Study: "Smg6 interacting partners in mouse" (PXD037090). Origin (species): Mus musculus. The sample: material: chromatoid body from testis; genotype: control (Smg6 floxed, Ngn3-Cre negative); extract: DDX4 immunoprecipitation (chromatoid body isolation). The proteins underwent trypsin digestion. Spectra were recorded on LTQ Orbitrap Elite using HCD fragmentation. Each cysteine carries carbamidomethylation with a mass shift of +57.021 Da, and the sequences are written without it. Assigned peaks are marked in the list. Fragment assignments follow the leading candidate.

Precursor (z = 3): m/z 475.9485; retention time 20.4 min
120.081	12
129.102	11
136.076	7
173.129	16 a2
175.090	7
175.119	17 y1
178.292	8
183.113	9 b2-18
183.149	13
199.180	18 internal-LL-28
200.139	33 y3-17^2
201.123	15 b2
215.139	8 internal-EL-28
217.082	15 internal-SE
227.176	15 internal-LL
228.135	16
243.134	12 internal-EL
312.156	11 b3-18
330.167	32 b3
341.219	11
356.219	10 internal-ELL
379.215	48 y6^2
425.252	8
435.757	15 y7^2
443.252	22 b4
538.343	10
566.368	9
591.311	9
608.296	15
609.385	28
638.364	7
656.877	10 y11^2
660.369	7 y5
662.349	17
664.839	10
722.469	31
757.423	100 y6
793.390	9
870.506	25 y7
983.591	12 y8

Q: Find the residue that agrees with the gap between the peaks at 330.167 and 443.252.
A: Difference 113.085, in line with leucine or isoleucine (L/I) (residue mass 113.084).

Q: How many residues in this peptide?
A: It contains 12 residues.

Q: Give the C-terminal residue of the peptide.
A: Arginine, i.e. R.

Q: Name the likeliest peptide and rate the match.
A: ISELLLPEDLKR
Reliability: almost certain, 99%
Other possibilities: none

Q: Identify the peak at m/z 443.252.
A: m/z 443.252 is b4: the first 4 residues (ISEL), charge 1+.